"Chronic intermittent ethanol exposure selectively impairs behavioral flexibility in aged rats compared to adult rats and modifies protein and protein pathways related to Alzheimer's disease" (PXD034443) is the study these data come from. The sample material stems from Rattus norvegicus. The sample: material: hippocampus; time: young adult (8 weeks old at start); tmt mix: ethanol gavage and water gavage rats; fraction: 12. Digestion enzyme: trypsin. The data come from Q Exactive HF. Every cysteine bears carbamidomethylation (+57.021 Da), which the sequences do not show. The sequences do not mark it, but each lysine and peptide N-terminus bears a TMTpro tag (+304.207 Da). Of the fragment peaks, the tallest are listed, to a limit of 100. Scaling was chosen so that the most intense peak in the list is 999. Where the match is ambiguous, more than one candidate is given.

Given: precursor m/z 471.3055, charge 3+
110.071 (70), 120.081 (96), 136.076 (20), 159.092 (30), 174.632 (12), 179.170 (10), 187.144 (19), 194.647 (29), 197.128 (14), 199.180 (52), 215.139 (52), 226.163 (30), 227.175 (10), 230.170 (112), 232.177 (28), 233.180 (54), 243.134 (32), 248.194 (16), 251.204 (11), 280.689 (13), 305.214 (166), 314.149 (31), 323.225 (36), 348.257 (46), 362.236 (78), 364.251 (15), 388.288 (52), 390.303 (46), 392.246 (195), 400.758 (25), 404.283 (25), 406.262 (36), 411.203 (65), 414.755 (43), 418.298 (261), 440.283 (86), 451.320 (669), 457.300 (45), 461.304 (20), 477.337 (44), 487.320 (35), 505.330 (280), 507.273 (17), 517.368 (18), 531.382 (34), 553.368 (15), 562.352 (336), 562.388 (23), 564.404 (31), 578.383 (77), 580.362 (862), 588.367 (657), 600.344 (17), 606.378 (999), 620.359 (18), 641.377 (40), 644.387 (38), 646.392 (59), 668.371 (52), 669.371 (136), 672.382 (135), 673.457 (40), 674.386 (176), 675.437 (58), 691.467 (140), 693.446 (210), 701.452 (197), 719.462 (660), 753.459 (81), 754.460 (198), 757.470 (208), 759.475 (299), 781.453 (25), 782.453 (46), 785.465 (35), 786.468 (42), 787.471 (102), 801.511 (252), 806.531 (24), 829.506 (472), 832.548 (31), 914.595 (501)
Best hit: SLTLIEK, strong, 90%; else SLTLLEK, very weak, 5%
These differ only by I and L, which have the same mass.
Formula: C52[13C]14H116N10[15N]4O18; Monoisotopic mass: 1410.8943 Da; Explained intensity: 57%; Cleavages seen: 6 of 6; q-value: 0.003; Precursor neutral mass: 1410.895 Da; Order not shown by the fragments: none
Fragment annotation under the best match: 451.320 -> y1 +K; 226.163 -> y1^2; 580.362 -> y2 +E; 693.446 -> y3 +I; 806.531 -> y4 +L; 392.246 -> b1 +S; 505.330 -> b2 +L; 606.378 -> b3 +T; 719.462 -> b4 +L; 832.548 -> b5 +I; 562.352 -> y2-H2O; 675.437 -> y3-H2O; 487.320 -> b2-H2O; 588.367 -> b3-H2O; 701.452 -> b4-H2O; 364.251 -> a1; 477.337 -> a2; 578.383 -> a3; 691.467 -> a4; 187.144 -> internal LT-CO; 197.128 -> internal LT-H2O; 199.180 -> internal LI-CO; 215.139 -> internal LT; 227.175 -> internal LI; 243.134 -> internal IE; 305.214 -> intact tag